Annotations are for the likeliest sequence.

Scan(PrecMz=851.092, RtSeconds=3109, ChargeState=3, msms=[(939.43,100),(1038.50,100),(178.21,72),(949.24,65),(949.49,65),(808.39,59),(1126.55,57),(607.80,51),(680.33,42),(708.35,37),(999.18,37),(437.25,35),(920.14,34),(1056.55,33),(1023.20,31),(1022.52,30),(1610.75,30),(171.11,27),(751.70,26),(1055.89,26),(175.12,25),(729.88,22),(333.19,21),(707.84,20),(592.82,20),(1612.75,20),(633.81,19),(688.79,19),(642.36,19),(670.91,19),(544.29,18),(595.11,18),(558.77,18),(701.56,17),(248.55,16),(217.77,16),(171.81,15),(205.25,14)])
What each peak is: y1+ 175.12 | y3+ 437.25 | y5+ 680.33 | y6+ 808.39 | y7+ 939.43 | y8+ 1038.50 | y13+ 1610.75 | y19++ 1126.55 | b2+ 171.11 | b13++ 707.84 | b12-NH3++ 633.81
Top candidate: GLEPPYGKVPMNMVVMQQDYVR
Confidence in the match: 0.90
Modified residues: none
Molecular formula: C113H179N29O32S3
Theoretical neutral mass: 2550.2433 Da
Organism: Mycolicibacterium smegmatis
Precursor neutral mass: 2550.254 Da

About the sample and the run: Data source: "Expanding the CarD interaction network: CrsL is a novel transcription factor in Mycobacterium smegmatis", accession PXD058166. This one is from Mycolicibacterium smegmatis. Recorded for this sample: material: cells; genotype: ApeB-FLAG; treatment: anhydrotetracycline induction; dose: 10 ng/mL anhydrotetracycline; time: stationary phase (24 h); medium: Middlebrook 7H9 with 0.2% glycerol and 0.05% Tween 80; extract: anti-FLAG immunoprecipitation eluate. Protease for the digest: trypsin. Recorded with HCD fragmentation (instrument: Orbitrap Fusion Lumos).